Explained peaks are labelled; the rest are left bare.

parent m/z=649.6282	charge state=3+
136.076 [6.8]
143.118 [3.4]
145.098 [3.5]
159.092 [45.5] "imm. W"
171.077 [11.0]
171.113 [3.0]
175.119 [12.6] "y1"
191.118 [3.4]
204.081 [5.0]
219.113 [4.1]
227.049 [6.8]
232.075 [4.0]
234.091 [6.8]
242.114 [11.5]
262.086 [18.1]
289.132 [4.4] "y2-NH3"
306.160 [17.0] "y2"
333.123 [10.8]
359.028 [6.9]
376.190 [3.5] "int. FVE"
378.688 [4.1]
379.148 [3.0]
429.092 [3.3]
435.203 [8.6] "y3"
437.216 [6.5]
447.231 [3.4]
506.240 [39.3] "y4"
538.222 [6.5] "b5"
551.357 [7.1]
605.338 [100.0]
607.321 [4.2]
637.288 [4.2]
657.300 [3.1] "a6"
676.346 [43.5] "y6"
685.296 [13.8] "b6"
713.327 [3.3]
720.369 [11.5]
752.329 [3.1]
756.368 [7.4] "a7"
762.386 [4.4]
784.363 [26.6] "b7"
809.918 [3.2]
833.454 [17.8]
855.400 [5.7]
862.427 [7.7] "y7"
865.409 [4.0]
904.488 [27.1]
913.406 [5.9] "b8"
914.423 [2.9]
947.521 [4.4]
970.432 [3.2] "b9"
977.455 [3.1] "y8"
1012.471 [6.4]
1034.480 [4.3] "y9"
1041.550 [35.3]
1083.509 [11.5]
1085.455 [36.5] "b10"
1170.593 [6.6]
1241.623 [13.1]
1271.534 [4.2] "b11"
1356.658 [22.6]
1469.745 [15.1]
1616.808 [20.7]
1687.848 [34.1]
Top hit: GVEHDFVEGDWAVAEMR (99%)
Precursor mass error: -0.0 ppm
Share of listed intensity explained: 38%
Bonds covered: 11 of 16
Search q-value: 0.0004
Organism: Enterobacter cloacae
Observed mass: 1945.863 Da
Stretches of unproven order: G1-D5, A12-V13

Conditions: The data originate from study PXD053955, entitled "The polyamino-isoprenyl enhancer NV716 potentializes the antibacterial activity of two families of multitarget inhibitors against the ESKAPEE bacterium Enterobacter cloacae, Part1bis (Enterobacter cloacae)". Sample source (organism): Enterobacter cloacae. Experimental condition: strain: ATCC 23355; material: cell lysate; extract: streptavidin enrichment of click-labelled proteins. Protease used: trypsin. The instrument in this experiment was Q Exactive Plus. Processing: isotope clusters collapsed and converted to charge 1; other peaks left as measured.